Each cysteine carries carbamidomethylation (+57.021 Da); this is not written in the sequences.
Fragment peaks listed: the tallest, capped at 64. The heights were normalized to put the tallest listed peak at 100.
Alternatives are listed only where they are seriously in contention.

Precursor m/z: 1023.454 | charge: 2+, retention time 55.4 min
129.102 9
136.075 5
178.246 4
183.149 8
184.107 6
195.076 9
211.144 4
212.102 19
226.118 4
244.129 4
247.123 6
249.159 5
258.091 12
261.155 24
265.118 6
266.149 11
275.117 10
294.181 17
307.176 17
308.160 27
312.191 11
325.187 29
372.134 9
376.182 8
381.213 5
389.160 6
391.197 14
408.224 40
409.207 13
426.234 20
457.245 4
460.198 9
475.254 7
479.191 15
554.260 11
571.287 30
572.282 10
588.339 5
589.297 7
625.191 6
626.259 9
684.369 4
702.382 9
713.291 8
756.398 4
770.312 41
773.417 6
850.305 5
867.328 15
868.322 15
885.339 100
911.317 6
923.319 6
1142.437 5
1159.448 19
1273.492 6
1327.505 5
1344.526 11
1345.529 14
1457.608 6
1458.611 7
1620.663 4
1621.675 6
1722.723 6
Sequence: NPLTYIANW[Dioxidation]NGSFCDNK (prob. 85%)
Mods: dioxidation on W9; Matched intensity: 60%
Fragment assignments: y_1-H2O+ = 129.102, imm(Y) = 136.075, internal PL-CO = 183.149, a_2+ = 184.107, b_2-NH3+ = 195.076, internal PL = 211.144, b_2+ = 212.102, y_2-NH3+ = 244.129, y_2+ = 261.155, internal TY = 265.118, internal PLT-H2O = 294.181, b_3-H2O+ = 307.176, b_3-NH3+ = 308.160, internal PLT = 312.191, b_3+ = 325.187, y_3+ = 376.182, b_4-H2O+ = 408.224, b_4-NH3+ = 409.207, b_4+ = 426.234, internal PLTY = 475.254, b_5-H2O+ = 571.287, internal PLTYI = 588.339, b_5+ = 589.297, b_6-H2O+ = 684.369, b_6+ = 702.382, b_7-NH3+ = 756.398, y_6+ = 770.312, b_7+ = 773.417, y_9+ = 1159.448, y_10+ = 1273.492, y_11-NH3+ = 1327.505, y_11+ = 1344.526, y_11+ M+1 = 1345.529, y_12+ = 1457.608, y_12+ M+1 = 1458.611, y_13+ = 1620.663, y_13+ M+1 = 1621.675

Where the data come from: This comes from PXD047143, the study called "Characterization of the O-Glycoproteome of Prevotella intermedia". The biological material was derived from Prevotella intermedia ATCC 25611 = DSM 20706. Sample details: strain: ATCC 25611. Digested with trypsin. The mass spectrometer was Orbitrap Fusion Lumos.